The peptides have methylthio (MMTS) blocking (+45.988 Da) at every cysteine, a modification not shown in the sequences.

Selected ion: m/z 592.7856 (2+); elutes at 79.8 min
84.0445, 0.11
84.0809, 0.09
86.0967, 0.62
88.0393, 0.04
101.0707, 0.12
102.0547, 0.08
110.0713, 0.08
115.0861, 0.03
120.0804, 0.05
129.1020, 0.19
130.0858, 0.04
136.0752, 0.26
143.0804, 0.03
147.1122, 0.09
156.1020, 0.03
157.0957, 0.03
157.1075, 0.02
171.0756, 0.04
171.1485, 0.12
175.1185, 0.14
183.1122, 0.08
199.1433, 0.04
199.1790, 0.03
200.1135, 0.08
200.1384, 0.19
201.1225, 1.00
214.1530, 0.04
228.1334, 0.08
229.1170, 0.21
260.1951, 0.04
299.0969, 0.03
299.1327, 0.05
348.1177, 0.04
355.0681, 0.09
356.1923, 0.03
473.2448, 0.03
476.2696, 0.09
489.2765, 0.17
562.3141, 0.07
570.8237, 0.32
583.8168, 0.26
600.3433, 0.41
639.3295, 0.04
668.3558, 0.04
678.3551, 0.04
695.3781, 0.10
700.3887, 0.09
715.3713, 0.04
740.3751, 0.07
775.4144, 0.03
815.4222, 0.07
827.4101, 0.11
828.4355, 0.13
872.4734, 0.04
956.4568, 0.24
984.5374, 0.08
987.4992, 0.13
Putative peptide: DIESTYSEIK (near certain)
Modifications: none
Explained intensity: 49%
Cleavages seen: 7 of 9
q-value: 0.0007
From protein: Trafficking protein particle complex III-specific subunit 85 (TRS85, P46944)
Position in protein: 648-657
Measured neutral mass: 1183.557 Da
Fragment matches: imm E-H2O = 84.04 | imm K-NH3 = 84.08 | imm L/I = 86.10 | a1+ = 88.04 | imm E = 102.05 | y1-H2O+ = 129.10 | y1-NH3+ = 130.09 | imm Y = 136.08 | y1+ = 147.11 | a2+ = 201.12 | b2+ = 229.12 | y2+ = 260.20 | y4+ = 476.27 | y5+ = 639.33 | y6+ = 740.38 | y7+ = 827.41 | y8+ = 956.46

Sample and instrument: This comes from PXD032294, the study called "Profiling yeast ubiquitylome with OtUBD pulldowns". Organism(s): Saccharomyces cerevisiae. Sample conditions: material: whole cell lysate, affinity pulldown eluate; medium: YPD; time: mid-exponential phase. Digestion protease: trypsin. MS/MS acquired on Q Exactive.